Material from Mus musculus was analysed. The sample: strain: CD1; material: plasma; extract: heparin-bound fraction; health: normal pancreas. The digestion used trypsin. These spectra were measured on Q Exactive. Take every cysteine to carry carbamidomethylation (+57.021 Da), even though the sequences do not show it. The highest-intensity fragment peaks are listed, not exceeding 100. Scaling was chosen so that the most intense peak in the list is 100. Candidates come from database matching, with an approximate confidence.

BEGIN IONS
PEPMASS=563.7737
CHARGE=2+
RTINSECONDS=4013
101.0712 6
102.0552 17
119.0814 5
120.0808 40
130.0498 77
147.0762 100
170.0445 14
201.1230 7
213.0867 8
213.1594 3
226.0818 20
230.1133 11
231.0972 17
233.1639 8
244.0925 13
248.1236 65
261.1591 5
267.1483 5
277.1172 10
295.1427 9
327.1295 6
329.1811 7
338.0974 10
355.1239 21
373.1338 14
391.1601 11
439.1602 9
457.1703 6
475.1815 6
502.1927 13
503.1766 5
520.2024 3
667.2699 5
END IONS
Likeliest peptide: ENEFFIVTQ [almost certain]
Molecular formula: C52H75N11O17 | Calculated mass: 1125.5342 Da | Precursor mass error: -1.2 ppm | Matched intensity: 88% | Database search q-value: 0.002 | Protein match: Kininogen-1 (Kng1, O08677) | Taxon: Mus musculus | Observed mass: 1125.533 Da | Termini: one end was not made by the enzyme
Assigned peaks:
- y1, 147.0762
- y2, 248.1236
- b2, 244.0925
- b3, 373.1338
- b4, 520.2024
- b5, 667.2699
- y1-NH3, 130.0498
- y2-H2O, 230.1133
- y2-NH3, 231.0972
- y3-H2O, 329.1811
- b2-H2O, 226.0818
- b3-H2O, 355.1239
- b4-H2O, 502.1927
- b4-NH3, 503.1766
- a1, 102.0552
- internal VT, 201.1230
- internal IV, 213.1594
- internal FI-CO, 233.1639
- internal FI, 261.1591
- internal FF-CO, 267.1483
- internal EF, 277.1172
- internal FF, 295.1427
- internal NEF, 391.1601
- immonium Q, 101.0712
- immonium F, 120.0808